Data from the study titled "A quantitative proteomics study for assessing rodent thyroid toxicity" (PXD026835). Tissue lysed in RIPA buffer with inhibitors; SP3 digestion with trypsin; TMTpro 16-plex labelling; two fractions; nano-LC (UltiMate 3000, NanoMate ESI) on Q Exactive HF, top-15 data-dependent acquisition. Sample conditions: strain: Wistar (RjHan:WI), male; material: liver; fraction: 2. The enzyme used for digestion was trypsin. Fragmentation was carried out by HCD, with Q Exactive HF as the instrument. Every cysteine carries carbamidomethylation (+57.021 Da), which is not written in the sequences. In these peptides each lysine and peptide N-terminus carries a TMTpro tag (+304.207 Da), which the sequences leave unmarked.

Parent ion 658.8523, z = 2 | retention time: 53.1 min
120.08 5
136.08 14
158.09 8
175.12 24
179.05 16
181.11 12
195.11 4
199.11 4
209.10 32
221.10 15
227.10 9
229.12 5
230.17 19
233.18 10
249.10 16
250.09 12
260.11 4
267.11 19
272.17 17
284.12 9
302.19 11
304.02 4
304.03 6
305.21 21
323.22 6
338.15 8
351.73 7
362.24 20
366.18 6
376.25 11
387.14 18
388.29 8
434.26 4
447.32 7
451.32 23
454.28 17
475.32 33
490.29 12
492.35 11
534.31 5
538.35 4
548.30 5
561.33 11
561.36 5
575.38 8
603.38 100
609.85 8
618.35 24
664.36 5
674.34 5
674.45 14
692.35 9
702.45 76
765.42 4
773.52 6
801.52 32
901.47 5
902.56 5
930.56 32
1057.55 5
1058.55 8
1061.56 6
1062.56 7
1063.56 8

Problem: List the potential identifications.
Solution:
  GLQVVEHAC: very high, 99%

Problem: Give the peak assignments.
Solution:
y1 179.05
HA-CO internal 181.11
HA internal 209.10
VE internal 229.12
EH-H2O internal 249.10
y2 250.09
EH internal 267.11
intact tag 305.21
EHA internal 338.15
b1 362.24
VEH internal 366.18
y3 387.14
a2 447.32
b2 475.32
b7++ 534.31
a3 575.38
b3 603.38
a4 674.45
b4 702.45
a5 773.52
b5 801.52
a6 902.56
b6 930.56

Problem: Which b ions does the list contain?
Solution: b1, b2, b3, b4, b5, b6 and b7.